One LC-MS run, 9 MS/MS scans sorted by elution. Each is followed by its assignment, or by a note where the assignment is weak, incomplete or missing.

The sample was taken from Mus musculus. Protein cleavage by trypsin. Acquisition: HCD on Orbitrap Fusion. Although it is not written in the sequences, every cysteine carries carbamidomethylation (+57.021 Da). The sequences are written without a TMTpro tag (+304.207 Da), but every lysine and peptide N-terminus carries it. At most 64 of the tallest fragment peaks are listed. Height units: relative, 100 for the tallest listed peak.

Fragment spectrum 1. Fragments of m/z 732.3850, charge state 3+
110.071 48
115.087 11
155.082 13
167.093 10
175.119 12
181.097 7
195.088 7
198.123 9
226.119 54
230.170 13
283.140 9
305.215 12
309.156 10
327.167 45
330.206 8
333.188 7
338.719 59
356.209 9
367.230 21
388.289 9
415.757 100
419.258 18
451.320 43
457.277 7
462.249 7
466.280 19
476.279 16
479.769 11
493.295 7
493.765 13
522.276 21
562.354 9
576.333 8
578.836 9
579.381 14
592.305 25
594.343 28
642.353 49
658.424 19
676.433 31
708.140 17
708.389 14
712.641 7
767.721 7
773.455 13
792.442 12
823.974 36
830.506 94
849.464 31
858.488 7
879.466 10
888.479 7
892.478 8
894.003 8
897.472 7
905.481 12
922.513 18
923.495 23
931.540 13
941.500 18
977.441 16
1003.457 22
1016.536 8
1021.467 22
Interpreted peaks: y1 +K = 451.320, y2 +Q = 579.381, y3 +P = 676.433, y3(2+) = 338.719, y4(2+) +G = 367.230, y5 +P = 830.506, y5(2+) = 415.757, y6(2+) +T = 466.280, y8(2+) +PQ = 578.836, b1 +N = 419.258, b2 +G = 476.279, y2-NH3 = 562.354, y3-H2O = 658.424, y3-NH3(2+) = 330.206, y6-H2O(2+) = 457.277, b4-H3PO4 = 642.353, b7-H3PO4 = 941.500, b7-H2O = 1021.467, GP internal = 155.082, PQ-CO internal = 198.123, PQ internal = 226.119, GPQ internal = 283.140, TPQ-H2O internal = 309.156, TPQ internal = 327.167, whole tag = 305.215
Candidates, best first:
* NGPS(ph)PTTPQTPGPQK - 0.95
From protein: Centrosomal protein of 170 kDa protein B (Cep170b, Q80U49); Position in protein: 962-976; Neutral mass: 2194.133 Da

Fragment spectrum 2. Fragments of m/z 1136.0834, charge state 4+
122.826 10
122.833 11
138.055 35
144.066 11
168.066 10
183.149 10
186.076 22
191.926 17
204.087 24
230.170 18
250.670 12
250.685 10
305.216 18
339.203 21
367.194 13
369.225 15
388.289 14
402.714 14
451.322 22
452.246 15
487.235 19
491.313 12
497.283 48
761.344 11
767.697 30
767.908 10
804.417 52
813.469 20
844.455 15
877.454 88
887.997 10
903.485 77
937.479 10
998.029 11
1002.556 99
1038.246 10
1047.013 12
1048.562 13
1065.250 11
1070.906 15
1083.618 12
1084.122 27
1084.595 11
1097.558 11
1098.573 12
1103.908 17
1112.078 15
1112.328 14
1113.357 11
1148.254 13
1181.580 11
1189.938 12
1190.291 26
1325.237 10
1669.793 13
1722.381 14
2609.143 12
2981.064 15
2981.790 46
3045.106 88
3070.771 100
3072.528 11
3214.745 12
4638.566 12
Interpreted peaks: y3 +PPR = 369.225, y5 +GA = 497.283, b5 = 804.417, b6 +V = 903.485, b7 +V = 1002.556, y15-NH3(2+) = 887.997, PLQ internal = 339.203, whole tag = 305.216
Candidates, best first:
* QENGAVVPLQAGDGEEGPAPQPHS(ph)PPSTKTPPANGAPPR - 0.30
* QENGAVVPLQAGDGEEGPAPQPHSPPSTKT(ph)PPANGAPPR - 0.15
* QENGAVVPLQAGDGEEGPAPQPHSPPS(ph)TKTPPANGAPPR - 0.05
Same sequence; the site is what is uncertain.
Neutral mass: 4540.304 Da

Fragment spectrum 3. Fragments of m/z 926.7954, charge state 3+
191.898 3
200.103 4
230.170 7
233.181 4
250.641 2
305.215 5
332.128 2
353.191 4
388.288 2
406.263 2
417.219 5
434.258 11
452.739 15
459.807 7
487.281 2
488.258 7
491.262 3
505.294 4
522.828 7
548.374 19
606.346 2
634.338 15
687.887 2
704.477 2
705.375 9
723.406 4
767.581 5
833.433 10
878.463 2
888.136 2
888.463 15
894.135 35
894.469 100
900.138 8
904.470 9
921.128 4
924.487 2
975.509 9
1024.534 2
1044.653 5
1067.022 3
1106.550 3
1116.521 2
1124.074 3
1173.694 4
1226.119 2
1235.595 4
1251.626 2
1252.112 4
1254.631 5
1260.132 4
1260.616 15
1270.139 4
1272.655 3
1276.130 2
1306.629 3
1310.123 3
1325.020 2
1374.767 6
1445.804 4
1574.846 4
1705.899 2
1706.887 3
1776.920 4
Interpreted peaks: y2 +PK = 548.374, y3 +R = 704.477, y5(2+) +LT = 459.807, b1 +E = 434.258, b2 +A = 505.294, b3 +E = 634.338, b4 +A = 705.375, b5 +Q = 833.433, b6 +A = 904.470, b7 +A = 975.509, b8 +M = 1106.550, b9 +E = 1235.595, b10 +A = 1306.629, y7-H3PO4 = 1044.653, y7-H3PO4(2+) = 522.828, y8-H3PO4 = 1173.694, y10-H3PO4 = 1374.767, y10-H3PO4(2+) = 687.887, y11-H3PO4 = 1445.804, y11-H3PO4(2+) = 723.406, y12-H3PO4 = 1574.846, y13-H3PO4 = 1705.899, y14-H3PO4 = 1776.920, y15-H3PO4(2+) = 924.487, y19-H3PO4(2+) = 1124.074, b2-H2O = 487.281, b18-H3PO4(2+) = 1067.022, a1 = 406.263, a3 = 606.346, precursor-H3PO4(3+) = 894.135, AQ internal = 200.103, AME internal = 332.128, whole tag = 305.215, precursor-H3PO4(3+) 13C = 894.469
Candidates, best first:
* EAEAQAAMEANSEGS(ph)LTRPK - 0.95
From protein: Complexin-1 (Cplx1, P63040); Position in protein: 79-98; Neutral mass: 2777.364 Da

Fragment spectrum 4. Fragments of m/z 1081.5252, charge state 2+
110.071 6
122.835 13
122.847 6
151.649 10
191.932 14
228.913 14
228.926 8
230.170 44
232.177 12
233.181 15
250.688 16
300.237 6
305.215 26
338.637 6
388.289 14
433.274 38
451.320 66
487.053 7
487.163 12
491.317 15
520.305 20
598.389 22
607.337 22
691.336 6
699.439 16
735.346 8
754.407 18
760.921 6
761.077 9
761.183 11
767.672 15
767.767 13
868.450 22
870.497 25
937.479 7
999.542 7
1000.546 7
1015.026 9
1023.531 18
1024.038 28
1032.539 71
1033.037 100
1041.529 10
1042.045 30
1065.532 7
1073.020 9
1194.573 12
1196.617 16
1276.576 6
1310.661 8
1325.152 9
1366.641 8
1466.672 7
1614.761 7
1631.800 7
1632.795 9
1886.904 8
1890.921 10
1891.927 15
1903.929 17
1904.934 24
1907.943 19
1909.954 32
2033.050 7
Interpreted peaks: y1 +K = 451.320, y2 +F = 598.389, y3 +T = 699.439, y5 +GN = 870.497, y6 +E = 999.542, b1 +Q = 433.274, b2 +S = 520.305, b3 +S = 607.337, b4 +F = 754.407, b5 +N = 868.450, y8-H3PO4 = 1196.617, y9-H3PO4 = 1310.661, y12-H3PO4 = 1631.800, b6-H3PO4 = 937.479, b7-H3PO4 = 1065.532, b8-H3PO4 = 1194.573, b11-H3PO4 = 1466.672, precursor-H3PO4(2+) = 1032.539, precursor-NH3(2+) = 1073.020, whole tag = 305.215, y6 13C = 1000.546, precursor-H3PO4(2+) 13C = 1033.037, y12-H3PO4 13C = 1632.795
Candidates, best first:
* QSSFNS(ph)QEGNTFK - 0.99
From protein: Transient receptor potential cation channel subfamily M member 3 (Trpm3, J9SQF3); Position in protein: 1323-1335; Neutral mass: 2161.036 Da

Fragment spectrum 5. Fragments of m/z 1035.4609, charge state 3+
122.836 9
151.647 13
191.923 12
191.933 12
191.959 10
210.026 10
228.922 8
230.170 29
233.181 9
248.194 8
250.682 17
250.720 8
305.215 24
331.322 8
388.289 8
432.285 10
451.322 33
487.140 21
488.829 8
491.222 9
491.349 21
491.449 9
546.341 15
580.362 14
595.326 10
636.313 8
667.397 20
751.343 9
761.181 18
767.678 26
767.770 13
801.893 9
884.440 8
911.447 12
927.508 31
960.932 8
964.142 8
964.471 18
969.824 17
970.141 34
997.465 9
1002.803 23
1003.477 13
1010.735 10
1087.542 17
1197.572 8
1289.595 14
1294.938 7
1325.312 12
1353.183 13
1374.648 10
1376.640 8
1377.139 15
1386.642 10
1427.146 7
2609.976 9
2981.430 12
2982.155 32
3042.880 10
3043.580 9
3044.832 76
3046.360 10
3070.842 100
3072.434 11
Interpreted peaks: y1 +K = 451.322, y2 +E = 580.362, y3 +S = 667.397, y5 +PY = 927.508, y6 +C = 1087.542, y8 +SD = 1289.595, b5(2+) = 595.326, b3-H3PO4(2+) = 432.285, b4-H3PO4(2+) = 488.829, b5-H3PO4(2+) = 546.341, b9-H3PO4(2+) = 801.893, precursor-H3PO4(3+) = 1002.803, whole tag = 305.215
Candidates, best first:
* KGS(ph)LDS(ph)DNDDSDCPYSEK - 0.99
From protein: Electrogenic sodium bicarbonate cotransporter 1 (Slc4a4, O88343); Position in protein: 1024-1041; Neutral mass: 3103.361 Da

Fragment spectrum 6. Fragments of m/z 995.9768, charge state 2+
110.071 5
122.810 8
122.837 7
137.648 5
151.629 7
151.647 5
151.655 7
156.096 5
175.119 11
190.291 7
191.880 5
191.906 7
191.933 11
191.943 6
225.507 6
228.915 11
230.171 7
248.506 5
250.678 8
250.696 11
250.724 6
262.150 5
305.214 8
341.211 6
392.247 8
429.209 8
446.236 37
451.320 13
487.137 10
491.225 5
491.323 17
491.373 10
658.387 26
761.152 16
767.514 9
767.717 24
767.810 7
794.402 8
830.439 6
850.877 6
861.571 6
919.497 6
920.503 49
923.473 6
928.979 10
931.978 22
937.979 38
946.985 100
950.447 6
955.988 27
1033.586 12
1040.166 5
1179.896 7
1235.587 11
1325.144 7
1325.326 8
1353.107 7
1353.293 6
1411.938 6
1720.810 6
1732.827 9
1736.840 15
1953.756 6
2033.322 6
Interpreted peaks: y1 +R = 175.119, y2 +S = 262.150, y4 +PS = 446.236, y6 +IV = 658.387, y8 +GD = 830.439, b1 +S = 392.247, b6 = 794.402, y4-NH3 = 429.209, b8-H3PO4 = 950.447, b11-H3PO4 = 1235.587, precursor-H3PO4(2+) = 946.985, whole tag = 305.214
Candidates, best first:
* SGGNSSS(ph)SLGDIVPSSR - 0.45
* SGGNSSSS(ph)LGDIVPSSR - 0.25
* SGGNS(ph)SSSLGDIVPSSR - 0.15
* SGGNSS(ph)SSLGDIVPSSR - 0.05
Same sequence; the site is what is uncertain.
From protein: Voltage-dependent L-type calcium channel subunit beta-2 (Cacnb2, Q8CC27); Position in protein: 196-212; Neutral mass: 1989.939 Da

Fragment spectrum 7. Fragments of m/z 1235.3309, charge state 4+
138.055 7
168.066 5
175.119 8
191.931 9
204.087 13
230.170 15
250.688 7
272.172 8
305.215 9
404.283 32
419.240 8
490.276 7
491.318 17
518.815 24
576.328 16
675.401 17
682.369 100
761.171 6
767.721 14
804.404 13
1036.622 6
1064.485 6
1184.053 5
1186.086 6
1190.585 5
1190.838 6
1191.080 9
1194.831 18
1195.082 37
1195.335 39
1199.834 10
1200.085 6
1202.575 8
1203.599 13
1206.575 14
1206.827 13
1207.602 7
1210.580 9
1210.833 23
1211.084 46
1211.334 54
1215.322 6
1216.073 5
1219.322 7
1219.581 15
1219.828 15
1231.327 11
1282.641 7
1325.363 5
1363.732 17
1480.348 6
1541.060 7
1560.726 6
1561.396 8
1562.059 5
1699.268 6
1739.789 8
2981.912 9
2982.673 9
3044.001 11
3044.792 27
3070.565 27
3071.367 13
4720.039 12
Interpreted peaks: y1 +R = 175.119, y3 +PF = 419.240, y4 +A = 490.276, y6 +KN = 1036.622, y6(2+) = 518.815, y7(2+) +D = 576.328, y9 +PD = 1363.732, y9(2+) = 682.369, y11(2+) +ED = 804.404, y16(2+) = 1064.485, b1 +V = 404.283, b2 +S = 491.318, b4 +PS = 675.401, precursor-H3PO4(4+) = 1210.833, precursor-CH4SO(4+) = 1219.322, whole tag = 305.215, precursor-H3PO4(4+) 13C = 1211.084, precursor-H3PO4(4+) 13C2 = 1211.334, precursor-CH4SO(4+) 13C = 1219.581, precursor-CH4SO(4+) 13C2 = 1219.828
Candidates, best first:
* VSPSPSQESLS(ph)SSKSDTDM(ox)GVCSGTDEDPDDKNAPFR - 0.20
* VSPSPSQESLSSSKS(ph)DTDM(ox)GVCSGTDEDPDDKNAPFR - 0.15
* VSPSPSQESLSS(ph)SKSDTDM(ox)GVCSGTDEDPDDKNAPFR - 0.15
* VSPSPSQESLSSS(ph)KSDTDM(ox)GVCSGTDEDPDDKNAPFR - 0.15
Same sequence; the site is what is uncertain.
Neutral mass: 4937.294 Da

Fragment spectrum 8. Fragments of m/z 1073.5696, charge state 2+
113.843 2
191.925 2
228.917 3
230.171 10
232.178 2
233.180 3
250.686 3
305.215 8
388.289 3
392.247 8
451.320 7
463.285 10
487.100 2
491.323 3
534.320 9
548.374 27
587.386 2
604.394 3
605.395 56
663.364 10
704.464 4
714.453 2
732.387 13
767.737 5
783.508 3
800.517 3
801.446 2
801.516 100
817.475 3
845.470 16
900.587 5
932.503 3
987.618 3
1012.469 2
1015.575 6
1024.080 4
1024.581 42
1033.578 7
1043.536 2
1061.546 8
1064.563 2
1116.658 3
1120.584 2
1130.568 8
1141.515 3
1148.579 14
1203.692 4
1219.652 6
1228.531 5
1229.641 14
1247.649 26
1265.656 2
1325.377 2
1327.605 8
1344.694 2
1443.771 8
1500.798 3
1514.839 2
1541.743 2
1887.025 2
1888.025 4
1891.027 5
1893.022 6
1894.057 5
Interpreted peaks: y1 +K = 451.320, y2 +P = 548.374, y3 +G = 605.395, y4 +V = 704.464, y5 +P = 801.516, y6 +V = 900.587, y7 +S = 987.618, y8 +E = 1116.658, y9 +S = 1203.692, b1 +S = 392.247, b2 +A = 463.285, b3 +A = 534.320, b4 +E = 663.364, b12 = 1541.743, y3-H2O = 587.386, y12-H3PO4 = 1514.839, b5-H3PO4 = 732.387, b6-H3PO4 = 845.470, b7-H3PO4 = 932.503, b7-H2O = 1012.469, b8-H3PO4 = 1061.546, b8-H2O = 1141.515, b9-H3PO4 = 1148.579, b10-H3PO4 = 1247.649, b10-H2O = 1327.605, b11-H3PO4 = 1344.694, b12-H3PO4 = 1443.771, b13-H3PO4 = 1500.798, precursor-H3PO4(2+) = 1024.581, precursor-H2O(2+) = 1064.563, whole tag = 305.215
Candidates, best first:
* SAAES(ph)ISESVPVGPK - 0.99
From protein: Ubiquitin carboxyl-terminal hydrolase 5 (Usp5, P56399); Position in protein: 779-793; Neutral mass: 2145.125 Da

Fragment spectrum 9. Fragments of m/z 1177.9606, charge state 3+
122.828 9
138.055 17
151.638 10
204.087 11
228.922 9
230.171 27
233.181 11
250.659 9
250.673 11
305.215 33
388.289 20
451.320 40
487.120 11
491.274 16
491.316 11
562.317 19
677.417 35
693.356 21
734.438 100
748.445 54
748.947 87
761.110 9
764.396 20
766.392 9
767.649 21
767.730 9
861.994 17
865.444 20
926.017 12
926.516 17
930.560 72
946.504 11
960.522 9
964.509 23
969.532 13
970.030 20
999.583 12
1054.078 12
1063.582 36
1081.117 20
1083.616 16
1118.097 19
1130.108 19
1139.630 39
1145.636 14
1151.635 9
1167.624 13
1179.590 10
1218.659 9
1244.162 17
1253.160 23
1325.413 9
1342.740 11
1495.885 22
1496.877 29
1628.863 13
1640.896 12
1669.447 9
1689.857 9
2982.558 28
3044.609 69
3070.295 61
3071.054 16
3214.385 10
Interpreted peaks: y1 +K = 451.320, y3 +PE = 677.417, y4 +G = 734.438, y6 +PV = 930.560, b3 +GEA = 562.317, b4 +M = 693.356, b5 +A = 764.396, b6 +T = 865.444, b7 +V = 964.509, b8 +V = 1063.582, b9 +K = 1495.885, b9(2+) = 748.445, b12(2+) +PEE = 926.017, b13(2+) +S = 969.532, b16(2+) +PAE = 1118.097, b17(2+) +V = 1167.624, y7-H3PO4 = 999.583, b7-H2O = 946.504, b13-H2O(2+) = 960.522, whole tag = 305.215, b9(2+) 13C = 748.947, b12(2+) 13C = 926.516, b13(2+) 13C = 970.030, b9 13C = 1496.877
Candidates, best first:
* GEAMATVVKPEESPAEVTS(ph)PVGPEK - 0.98
From protein: SR-related and CTD-associated factor 4 (Scaf4, Q7TSH6); Position in protein: 1149-1173; Neutral mass: 3530.860 Da